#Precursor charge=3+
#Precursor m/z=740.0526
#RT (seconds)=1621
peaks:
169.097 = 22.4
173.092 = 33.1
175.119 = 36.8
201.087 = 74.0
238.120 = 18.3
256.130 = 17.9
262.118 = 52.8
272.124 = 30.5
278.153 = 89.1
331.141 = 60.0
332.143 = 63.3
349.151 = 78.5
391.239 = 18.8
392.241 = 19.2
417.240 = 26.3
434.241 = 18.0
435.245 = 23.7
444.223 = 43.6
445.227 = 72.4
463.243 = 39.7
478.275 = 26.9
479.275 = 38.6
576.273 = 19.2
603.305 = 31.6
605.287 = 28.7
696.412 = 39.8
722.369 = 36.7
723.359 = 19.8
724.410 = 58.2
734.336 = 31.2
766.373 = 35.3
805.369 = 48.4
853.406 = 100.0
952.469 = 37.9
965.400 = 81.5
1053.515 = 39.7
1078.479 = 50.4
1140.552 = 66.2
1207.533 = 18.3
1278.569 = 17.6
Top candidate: GRKEPGVPASVSTVSYGELER
Estimated confidence: fairly high, 90%
Runners-up: n/a
Modified residues: none | Precursor mass error: -1.3 ppm | Bond coverage: 9 of 20 | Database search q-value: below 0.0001 | Protein: Isoform 2 of Myosin-14 (MYH14, Q7Z406-2) | Observed mass: 2217.136 Da | Stretches of unproven order: G1-V7, P8-V11, G17-E18, L19-E20
Fragment assignments: 175.12 [y1], 417.24 [y3], 603.31 [y5], 766.37 [y6], 853.41 [y7], 952.47 [y8], 1053.52 [y9], 1140.55 [y10], 724.41 [b7], 696.41 [a7], 238.12 [int PAS-H2O], 256.13 [int PAS]

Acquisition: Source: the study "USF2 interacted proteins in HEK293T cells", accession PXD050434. Source species: Homo sapiens. Conditions of this sample: strain: HEK293T; material: cells; genotype: overexpression of GFP-USF2; treatment: GFP-Trap pull-down (bait GFP-USF2); extract: GFP-Trap eluate. Protein digestion was performed with trypsin. Fragmentation: HCD; instrument: Orbitrap Exploris 240.